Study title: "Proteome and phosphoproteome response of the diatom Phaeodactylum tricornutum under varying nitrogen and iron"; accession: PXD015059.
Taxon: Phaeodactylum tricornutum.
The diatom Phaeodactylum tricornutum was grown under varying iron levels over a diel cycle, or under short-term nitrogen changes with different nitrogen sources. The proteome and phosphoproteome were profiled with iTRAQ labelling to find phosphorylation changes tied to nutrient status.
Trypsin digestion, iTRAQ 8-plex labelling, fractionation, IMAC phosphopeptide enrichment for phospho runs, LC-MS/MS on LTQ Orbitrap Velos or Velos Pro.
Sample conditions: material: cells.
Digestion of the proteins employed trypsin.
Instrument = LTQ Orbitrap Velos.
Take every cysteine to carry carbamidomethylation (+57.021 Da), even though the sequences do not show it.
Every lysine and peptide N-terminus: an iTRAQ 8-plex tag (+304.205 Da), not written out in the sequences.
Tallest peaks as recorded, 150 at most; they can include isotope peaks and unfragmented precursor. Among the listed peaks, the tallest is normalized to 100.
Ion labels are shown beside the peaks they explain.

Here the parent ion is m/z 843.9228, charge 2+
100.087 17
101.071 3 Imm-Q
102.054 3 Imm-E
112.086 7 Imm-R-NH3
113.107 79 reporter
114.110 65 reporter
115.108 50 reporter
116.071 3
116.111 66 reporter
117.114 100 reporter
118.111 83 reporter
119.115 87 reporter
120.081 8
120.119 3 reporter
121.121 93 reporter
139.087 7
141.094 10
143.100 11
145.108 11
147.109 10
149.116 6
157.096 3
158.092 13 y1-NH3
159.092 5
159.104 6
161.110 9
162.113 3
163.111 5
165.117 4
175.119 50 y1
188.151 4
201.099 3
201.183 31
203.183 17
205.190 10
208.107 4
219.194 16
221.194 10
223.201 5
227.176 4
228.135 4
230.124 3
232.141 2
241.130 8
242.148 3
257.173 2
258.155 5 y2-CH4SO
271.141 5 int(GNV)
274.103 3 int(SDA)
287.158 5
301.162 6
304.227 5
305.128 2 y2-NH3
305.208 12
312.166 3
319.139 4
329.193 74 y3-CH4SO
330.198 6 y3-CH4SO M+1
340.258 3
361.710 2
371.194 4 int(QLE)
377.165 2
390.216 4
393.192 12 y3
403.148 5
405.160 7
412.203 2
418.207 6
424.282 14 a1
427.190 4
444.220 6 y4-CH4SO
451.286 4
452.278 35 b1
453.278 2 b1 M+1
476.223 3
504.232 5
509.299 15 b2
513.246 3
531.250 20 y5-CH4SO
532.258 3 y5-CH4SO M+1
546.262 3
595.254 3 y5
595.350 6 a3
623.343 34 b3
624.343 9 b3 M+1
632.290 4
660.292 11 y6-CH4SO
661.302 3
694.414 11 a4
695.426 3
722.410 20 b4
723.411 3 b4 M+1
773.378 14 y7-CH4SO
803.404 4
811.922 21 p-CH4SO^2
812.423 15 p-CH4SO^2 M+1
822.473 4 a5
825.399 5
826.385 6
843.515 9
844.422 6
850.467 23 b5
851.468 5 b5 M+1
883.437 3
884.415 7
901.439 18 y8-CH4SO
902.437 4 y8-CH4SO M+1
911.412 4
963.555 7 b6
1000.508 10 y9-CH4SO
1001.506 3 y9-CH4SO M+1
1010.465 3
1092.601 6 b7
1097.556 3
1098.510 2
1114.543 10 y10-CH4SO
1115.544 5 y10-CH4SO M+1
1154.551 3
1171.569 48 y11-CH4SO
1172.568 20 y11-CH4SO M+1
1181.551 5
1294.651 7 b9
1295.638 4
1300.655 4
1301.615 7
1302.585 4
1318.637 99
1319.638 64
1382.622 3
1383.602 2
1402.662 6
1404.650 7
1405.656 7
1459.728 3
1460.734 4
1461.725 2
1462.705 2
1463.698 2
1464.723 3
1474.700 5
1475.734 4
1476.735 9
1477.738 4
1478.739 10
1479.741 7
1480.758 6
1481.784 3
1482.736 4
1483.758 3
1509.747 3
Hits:
#1 FGNVQLESDAM(+15.99)R: 0.99
Mods: oxidation on M11; Calculated mass: 1685.8350 Da; Error: -2.3 ppm; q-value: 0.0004; From protein: eIF3a PCI domain-containing protein (PTTT1_LOCUS14259, A0A8J9S3E1); Residues: 309-320; Species: Phaeodactylum tricornutum